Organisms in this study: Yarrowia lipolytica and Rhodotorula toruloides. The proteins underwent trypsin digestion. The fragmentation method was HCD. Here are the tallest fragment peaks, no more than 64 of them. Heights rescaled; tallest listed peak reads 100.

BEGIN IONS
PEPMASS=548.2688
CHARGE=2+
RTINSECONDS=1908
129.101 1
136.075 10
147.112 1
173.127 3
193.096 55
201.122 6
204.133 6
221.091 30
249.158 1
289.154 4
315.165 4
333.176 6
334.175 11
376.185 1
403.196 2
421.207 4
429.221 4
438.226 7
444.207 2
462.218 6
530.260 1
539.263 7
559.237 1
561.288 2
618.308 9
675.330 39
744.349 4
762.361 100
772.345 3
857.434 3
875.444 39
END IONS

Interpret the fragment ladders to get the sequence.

The neutral mass is 1094.523 Da for the 2+ precursor at m/z 548.2688.

We read the y series from the C-terminus, starting from water plus a proton (19.018):
y1 147.112: +128.094 = K
y2 204.133: +57.021 = G
y3 333.176: +129.043 = E
y4 462.218: +129.042 = E
y5 561.288: +99.070 = V
y6 618.308: +57.020 = G
y7 675.330: +57.022 = G
y8 762.361: +87.031 = S
y9 875.444: +113.083 = L/I
From the final y ion to the full peptide (MH+): 220.09 = a mass that would fit G + Y

b ions read from the N-terminal end; the starting point is a proton (1.007):
b2 221.091: +220.084 = a mass that would fit G + Y
b3 334.175: +113.084 = L/I
b4 421.207: +87.032 = S

So far the sequence reads <220.084>LSGGVEEGK, with masses in place of the unread parts. L stands for leucine or isoleucine, which have the same mass.

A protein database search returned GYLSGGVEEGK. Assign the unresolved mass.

- GY: calculated 220.085, observed 220.084
The whole peptide comes to 1094.524 Da, against 1094.523 measured.

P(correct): 99%
Peak annotations: y1 (147.112), y2 (204.133), y3 (333.176), y4 (462.218), y5 (561.288), y6 (618.308), y7 (675.330), y8 (762.361), y9 (875.444), y9++ (438.226), b2 (221.091), b3 (334.175), b4 (421.207), y1-H2O (129.101), y3-H2O (315.165), y4-H2O (444.207), y8-H2O (744.349), y9-H2O (857.434), y9-H2O++ (429.221), b4-H2O (403.196), a2 (193.096), parent-H2O++ (539.263), int. LS-CO (173.127), int. LS (201.122), immonium Y (136.075)